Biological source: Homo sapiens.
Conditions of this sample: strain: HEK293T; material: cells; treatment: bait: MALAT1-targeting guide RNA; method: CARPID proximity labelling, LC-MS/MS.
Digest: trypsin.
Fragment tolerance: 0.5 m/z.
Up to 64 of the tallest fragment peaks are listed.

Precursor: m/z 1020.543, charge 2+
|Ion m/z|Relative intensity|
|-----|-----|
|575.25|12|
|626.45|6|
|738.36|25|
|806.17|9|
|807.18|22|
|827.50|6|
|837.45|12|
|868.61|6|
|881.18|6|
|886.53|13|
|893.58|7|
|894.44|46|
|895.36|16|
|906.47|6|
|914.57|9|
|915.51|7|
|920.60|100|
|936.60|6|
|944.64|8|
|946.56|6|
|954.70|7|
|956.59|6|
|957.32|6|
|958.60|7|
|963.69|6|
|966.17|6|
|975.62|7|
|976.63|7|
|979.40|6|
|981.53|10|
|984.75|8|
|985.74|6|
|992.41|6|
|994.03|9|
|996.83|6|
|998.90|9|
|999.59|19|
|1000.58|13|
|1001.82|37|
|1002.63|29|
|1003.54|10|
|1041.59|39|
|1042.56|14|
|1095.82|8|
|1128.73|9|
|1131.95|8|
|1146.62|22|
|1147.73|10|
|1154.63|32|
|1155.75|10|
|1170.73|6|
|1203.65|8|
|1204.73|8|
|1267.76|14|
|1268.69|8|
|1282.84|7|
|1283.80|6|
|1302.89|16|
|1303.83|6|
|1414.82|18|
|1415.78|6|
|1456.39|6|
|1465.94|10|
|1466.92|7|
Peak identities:
- y5, 575.25
- y6 +Y, 738.36
- y7 +V, 837.45
- y8 +G, 894.44
- y9 +F, 1041.59
- y10 +L, 1154.63
- y11 +I, 1267.76
- y12 +F, 1414.82
- y16^2, 920.60
- b6, 626.45
- b8 +FI, 886.53
- b9 +L, 999.59
- b10 +F, 1146.62
- b11 +G, 1203.65
- b12 +V, 1302.89
- b13 +Y, 1465.94
- b8-18, 868.61
- b9-18, 981.53
- b10-18, 1128.73
- y8+i, 895.36
- b9+i, 1000.58
- y9+i, 1042.56
- b10+i, 1147.73
- y10+i, 1155.75
- y11+i, 1268.69
- b12+i, 1303.83
- y12+i, 1415.78
- b13+i, 1466.92
Call: VTPQSLFILFGVYGDVQ[Deamidated]R (prob. 0.80)